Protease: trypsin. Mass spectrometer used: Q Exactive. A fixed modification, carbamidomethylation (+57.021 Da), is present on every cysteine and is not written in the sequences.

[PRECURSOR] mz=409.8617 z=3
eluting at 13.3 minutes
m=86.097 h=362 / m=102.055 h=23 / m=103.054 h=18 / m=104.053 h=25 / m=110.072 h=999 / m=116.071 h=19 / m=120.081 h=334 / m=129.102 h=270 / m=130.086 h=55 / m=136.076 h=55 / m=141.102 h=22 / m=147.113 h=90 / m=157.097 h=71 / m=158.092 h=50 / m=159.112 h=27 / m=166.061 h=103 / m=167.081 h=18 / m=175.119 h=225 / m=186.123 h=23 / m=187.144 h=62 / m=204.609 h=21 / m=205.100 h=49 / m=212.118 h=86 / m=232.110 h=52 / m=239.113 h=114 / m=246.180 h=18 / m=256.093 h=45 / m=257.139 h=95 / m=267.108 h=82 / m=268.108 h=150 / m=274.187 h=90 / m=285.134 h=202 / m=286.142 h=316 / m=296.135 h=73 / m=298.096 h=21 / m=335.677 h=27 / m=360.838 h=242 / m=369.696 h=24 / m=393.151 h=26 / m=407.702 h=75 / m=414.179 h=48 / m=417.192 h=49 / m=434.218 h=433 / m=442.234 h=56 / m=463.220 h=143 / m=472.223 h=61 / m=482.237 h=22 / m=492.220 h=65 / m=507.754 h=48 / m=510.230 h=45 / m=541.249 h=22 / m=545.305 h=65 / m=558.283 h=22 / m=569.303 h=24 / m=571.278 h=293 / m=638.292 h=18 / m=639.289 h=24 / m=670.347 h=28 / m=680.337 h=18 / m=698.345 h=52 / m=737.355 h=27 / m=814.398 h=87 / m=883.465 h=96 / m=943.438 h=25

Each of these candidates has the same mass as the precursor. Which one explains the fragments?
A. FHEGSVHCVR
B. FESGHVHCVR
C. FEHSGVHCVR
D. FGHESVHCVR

A

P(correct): 0.99
Assignments:
- Imm-E, 102.055
- Imm-H, 110.072
- Imm-F, 120.081
- y1-NH3, 158.092
- y1, 175.119
- int HE-CO, 239.113
- a2, 257.139
- int HE, 267.108
- y2, 274.187
- b2, 285.134
- y4^2, 286.142
- int HC, 298.096
- y5^2, 335.677
- y9^3, 360.838
- y7^2, 407.702
- b3, 414.179
- y3-NH3, 417.192
- y3, 434.218
- y8-H2O^2, 463.220
- y8^2, 472.223
- y4, 571.278
- b6-H2O, 639.289
- y5, 670.347
- y7, 814.398
- y8, 943.438